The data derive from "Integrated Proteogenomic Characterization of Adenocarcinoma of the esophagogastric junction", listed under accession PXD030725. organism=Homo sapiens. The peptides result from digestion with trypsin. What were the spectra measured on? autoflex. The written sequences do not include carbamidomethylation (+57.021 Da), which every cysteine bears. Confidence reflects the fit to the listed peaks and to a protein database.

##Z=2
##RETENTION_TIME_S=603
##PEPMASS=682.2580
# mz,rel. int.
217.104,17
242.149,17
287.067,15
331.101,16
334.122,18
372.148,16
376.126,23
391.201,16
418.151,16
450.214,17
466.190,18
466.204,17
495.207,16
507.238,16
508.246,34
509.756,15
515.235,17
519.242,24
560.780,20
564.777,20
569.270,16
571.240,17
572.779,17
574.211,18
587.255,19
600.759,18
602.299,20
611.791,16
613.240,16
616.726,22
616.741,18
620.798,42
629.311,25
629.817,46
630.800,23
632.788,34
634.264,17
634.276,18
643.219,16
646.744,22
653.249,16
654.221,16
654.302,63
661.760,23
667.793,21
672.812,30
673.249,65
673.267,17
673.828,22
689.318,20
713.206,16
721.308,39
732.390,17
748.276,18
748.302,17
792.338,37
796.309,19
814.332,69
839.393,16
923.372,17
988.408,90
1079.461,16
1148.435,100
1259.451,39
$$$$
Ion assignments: 376.126 = b3 | 450.214 = y4 | 507.238 = y5 | 616.726 = y11-NH3++ | 654.302 = y6 | 673.267 = prec-H2O++ | 796.309 = y7-H2O | 814.332 = y7 | 988.408 = y9 | 1148.435 = y10
Peptide candidates: {"NTCSSCFGDSTK": "almost certain"}
Formula: C52H82N16O23S2
Calculated mass: 1362.5180 Da
Error: -12.1 ppm
Share of listed intensity explained: 27%
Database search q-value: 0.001
Source protein: Methanethiol oxidase (SELENBP1, Q13228)
Location: 78-89
Species: Homo sapiens
Cleavage: one end was not made by the enzyme
Order not fixed by the main ion series: N1-T2, D9-K12